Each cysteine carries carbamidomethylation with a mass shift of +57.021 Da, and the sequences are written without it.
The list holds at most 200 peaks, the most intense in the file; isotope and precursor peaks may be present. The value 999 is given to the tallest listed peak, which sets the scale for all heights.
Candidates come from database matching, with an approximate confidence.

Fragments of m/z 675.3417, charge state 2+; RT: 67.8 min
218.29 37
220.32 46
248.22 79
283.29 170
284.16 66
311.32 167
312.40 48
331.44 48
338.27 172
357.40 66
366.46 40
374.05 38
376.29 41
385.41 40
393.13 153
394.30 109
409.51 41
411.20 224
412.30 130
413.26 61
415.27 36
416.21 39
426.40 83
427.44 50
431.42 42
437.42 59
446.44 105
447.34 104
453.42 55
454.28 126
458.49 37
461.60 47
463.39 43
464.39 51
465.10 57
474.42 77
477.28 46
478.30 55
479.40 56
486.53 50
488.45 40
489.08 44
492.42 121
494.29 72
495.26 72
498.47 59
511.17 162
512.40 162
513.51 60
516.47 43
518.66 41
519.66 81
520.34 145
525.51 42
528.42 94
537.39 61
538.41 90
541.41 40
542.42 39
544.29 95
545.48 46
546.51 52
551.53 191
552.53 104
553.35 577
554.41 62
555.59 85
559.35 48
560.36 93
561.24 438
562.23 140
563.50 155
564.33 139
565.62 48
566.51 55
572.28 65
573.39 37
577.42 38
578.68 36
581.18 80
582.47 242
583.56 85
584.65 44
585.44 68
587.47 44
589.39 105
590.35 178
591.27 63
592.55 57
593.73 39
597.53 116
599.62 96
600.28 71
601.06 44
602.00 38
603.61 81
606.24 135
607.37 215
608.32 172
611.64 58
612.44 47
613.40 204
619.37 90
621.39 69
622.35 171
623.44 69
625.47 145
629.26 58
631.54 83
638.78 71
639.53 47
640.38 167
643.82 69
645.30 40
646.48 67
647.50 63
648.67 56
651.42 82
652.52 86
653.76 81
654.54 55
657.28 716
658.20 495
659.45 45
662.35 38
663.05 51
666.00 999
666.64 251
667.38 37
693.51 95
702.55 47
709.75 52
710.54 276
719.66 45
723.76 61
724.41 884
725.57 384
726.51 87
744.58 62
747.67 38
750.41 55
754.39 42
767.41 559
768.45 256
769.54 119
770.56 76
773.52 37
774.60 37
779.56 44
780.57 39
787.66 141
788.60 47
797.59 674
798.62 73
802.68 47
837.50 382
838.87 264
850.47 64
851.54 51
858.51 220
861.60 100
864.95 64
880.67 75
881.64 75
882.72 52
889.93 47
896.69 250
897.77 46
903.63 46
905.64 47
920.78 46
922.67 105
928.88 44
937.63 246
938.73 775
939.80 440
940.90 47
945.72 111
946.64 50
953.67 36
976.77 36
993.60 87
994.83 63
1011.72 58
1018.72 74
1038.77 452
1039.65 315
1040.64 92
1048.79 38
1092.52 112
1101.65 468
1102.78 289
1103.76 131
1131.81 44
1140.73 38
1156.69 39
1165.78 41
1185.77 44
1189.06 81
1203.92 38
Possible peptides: {"AVSPVVSFAGTNSN": "about even"}
Precursor neutral mass: 1348.669 Da
Ions assigned: 220.32 -> y2, 492.42 -> y5, 563.50 -> y6, 710.54 -> y7, 797.59 -> y8, 896.69 -> y9, 454.28 -> b5, 553.35 -> b6, 640.38 -> b7, 787.66 -> b8, 858.51 -> b9, 693.51 -> y7-NH3, 779.56 -> y8-H2O, 426.40 -> a5, 525.51 -> a6, 666.00 -> precursor-H2O^2, 554.41 -> b6 M+1, 788.60 -> b8 M+1, 798.62 -> y8 M+1

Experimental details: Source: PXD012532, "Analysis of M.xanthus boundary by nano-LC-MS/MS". Organism of origin: Myxococcus xanthus DK 1622. Sample details: strain: DK1622; material: colony cells from interaction zone; medium: CTT agar (1.5%); pairing: wild type with wild type (non-boundary); genotype: wild type. Digest: trypsin. The peptide ions were fragmented by CID; the mass spectrometer was LTQ Orbitrap Velos. Fragments were measured at unit resolution, so match them within 0.5 m/z.